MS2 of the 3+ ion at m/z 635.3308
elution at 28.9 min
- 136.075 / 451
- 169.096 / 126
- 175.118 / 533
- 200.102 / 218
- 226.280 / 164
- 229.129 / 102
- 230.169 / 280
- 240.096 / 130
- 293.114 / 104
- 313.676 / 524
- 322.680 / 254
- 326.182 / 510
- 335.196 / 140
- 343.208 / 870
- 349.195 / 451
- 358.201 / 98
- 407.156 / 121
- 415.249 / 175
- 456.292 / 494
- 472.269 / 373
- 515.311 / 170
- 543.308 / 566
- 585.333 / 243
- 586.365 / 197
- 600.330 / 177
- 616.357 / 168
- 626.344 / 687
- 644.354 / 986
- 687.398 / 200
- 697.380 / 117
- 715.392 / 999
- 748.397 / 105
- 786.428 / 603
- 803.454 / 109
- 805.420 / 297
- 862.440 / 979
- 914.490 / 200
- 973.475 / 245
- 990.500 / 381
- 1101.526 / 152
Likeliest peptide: [TMT6plex]-GQGATAAQQGGYEIPAR (confidence 0.99)
Mods: a TMT 6/10/11-plex tag on the N-terminus
Calculated monoisotopic mass: 1902.9751 Da
Matched intensity: 84%
Backbone bonds with an ion: 14 of 16
Protein: Kinesin light chain 4 (KLC4, Q9NSK0)
Interpreted peaks: y1+ +R 175.118 | y3+ +PA 343.208 | y4+ +I 456.292 | y5+ +E 585.333 | y6+ +Y 748.397 | y7+ +G 805.420 | y8+ +G 862.440 | y9+ +Q 990.500 | b2+ +[TMT6plex]-GQ 415.249 | b3+ +G 472.269 | b4+ +A 543.308 | b5+ +T 644.354 | b6+ +A 715.392 | b7+ +A 786.428 | b8+ +Q 914.490 | y2-NH3+ 229.129 | y3-NH3+ 326.182 | y9-NH3+ 973.475 | y10-NH3+ 1101.526 | b5-H2O+ 626.344 | b6-H2O+ 697.380 | a4+ 515.311 | a5+ 616.357 | a6+ 687.398 | int. PA 169.096 | int. AQ 200.102 | int. YE 293.114 | int. GGYE 407.156 | immonium Y 136.075 | whole tag 230.169

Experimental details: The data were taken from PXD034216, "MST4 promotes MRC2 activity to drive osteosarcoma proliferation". Organism(s): Homo sapiens. Conditions of this sample: strain: SaOS-2; material: osteosarcoma cells; tmt mix: MST4 overexpression and empty vector control, three replicates each. Protein digestion was performed with trypsin. Setup: Orbitrap Fusion, HCD.